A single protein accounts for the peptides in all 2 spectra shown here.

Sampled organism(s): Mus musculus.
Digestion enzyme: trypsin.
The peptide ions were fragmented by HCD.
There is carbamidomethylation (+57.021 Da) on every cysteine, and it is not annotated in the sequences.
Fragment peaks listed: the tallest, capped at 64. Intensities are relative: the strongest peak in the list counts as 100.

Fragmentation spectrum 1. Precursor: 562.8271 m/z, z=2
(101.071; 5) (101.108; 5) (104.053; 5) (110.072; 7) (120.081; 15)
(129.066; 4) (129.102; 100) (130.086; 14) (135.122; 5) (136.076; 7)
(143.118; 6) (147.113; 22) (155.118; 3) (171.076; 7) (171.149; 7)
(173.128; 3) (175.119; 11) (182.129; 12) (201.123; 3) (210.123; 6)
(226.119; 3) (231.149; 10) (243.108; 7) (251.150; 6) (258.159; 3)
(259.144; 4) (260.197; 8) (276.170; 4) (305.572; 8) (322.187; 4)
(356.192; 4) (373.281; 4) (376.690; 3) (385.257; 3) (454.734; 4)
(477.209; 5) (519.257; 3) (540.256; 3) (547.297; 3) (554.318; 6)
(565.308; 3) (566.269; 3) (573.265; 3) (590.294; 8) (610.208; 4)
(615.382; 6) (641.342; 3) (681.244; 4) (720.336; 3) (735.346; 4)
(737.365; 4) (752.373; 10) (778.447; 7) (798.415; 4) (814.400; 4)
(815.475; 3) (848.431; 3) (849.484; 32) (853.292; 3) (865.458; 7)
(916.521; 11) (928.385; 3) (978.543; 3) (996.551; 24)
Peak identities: 129.102 = y1-H2O, 849.484 = y7, 996.551 = y8, 147.113 = y1, 120.081 = imm(F), 130.086 = y1-NH3, 752.373 = b6, 260.197 = y2, 865.458 = b7, 778.447 = y6, 136.076 = imm(Y), 615.382 = y5, 554.318 = prec-NH3++, 477.209 = AYNQ internal, 101.108 = a1, 101.071 = imm(Q), 356.192 = NQL internal, 735.346 = b6-NH3, 276.170 = b2, 259.144 = b2-NH3, 373.281 = y3, 519.257 = YNQL internal, 978.543 = b8, 258.159 = b2-H2O, 848.431 = b7-NH3, 376.690 = b6++
Candidate sequences:
1. KFAYNQLIK 99%

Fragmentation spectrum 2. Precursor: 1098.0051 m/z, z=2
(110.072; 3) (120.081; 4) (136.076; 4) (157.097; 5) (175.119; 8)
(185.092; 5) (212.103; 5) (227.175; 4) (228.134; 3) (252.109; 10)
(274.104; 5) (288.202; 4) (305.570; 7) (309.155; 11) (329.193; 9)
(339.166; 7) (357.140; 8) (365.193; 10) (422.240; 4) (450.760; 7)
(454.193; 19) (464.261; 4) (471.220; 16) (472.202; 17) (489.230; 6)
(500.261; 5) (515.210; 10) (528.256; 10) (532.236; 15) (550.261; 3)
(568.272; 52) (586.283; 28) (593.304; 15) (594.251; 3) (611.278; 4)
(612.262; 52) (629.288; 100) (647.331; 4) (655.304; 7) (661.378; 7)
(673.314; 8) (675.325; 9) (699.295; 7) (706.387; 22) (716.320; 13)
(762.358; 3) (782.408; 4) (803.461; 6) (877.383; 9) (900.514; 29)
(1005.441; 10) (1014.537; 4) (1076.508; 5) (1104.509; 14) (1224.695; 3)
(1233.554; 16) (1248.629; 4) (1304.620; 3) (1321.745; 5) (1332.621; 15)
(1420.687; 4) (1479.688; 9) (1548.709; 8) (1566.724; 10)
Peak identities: 629.288 = y6, 612.262 = y6-NH3, 454.193 = PPGSD internal, 472.202 = DQVE internal, 1233.554 = b11, 532.236 = y5, 1332.621 = b12, 1104.509 = b10, 716.320 = y7, 1005.441 = b9, 515.210 = y5-NH3, 528.256 = b5, 1566.724 = b14, 365.193 = GGLH internal, 877.383 = b8, 675.325 = b6, 1479.688 = b13, 1548.709 = b14-H2O, 357.140 = PGSD internal, 699.295 = y7-NH3, 339.166 = SPPG internal, 274.104 = y2-NH3, 157.097 = SP-CO internal, 185.092 = SP internal, 1076.508 = a10, 500.261 = a5, 120.081 = imm(F), 647.331 = a6, 611.278 = y6-H2O, 136.076 = imm(Y), 762.358 = b7, 228.134 = QV internal, 1304.620 = a12, 110.072 = imm(H)
Candidate sequences:
1. YGGLHFSDQVEVFSPPGSDR(+0.98) 90%

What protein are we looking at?
Collagen alpha-2(VI) chain (Col6a2, Q02788).

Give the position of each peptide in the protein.
YGGLHFSDQVEVFSPPGSDR (111-130), KFAYNQLIK (723-731).

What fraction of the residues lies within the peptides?
That is 29 of 1034 residues, so 3%.